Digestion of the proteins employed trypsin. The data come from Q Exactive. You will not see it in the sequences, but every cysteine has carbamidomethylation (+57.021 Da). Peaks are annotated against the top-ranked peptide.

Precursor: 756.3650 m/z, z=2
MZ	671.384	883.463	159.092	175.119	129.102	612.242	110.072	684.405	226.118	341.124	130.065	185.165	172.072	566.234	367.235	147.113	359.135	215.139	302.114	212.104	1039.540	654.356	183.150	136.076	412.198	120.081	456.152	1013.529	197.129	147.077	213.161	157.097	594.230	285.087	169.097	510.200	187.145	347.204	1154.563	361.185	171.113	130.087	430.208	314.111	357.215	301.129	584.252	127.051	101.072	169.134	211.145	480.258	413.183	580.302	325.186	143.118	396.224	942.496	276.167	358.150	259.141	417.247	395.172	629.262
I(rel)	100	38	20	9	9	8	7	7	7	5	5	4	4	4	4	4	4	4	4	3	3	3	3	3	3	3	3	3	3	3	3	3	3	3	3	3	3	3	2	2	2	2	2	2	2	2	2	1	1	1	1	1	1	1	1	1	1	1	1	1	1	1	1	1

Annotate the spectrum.
175.119 y1 +R, 276.167 y2 +T, 347.204 y3 +A, 671.384 y6 +PNI, 883.463 y8 +PD, 172.072 b2 +GN, 358.150 b3 +W, 629.262 b6 +DGV, 259.141 y2-NH3, 654.356 y6-NH3, 341.124 b3-NH3, 456.152 b4-NH3, 612.242 b6-NH3, 129.102 int. GV-CO, 157.097 int. GV, 169.134 int. VP-CO, 197.129 int. VP, 212.104 int. PN, 301.129 int. NW, 302.114 int. WD, 325.186 int. PNI, 359.135 int. WDG, 396.224 int. PNIA, 159.092 imm W

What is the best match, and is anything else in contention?
  GNWDGVPDPNIATR [99%]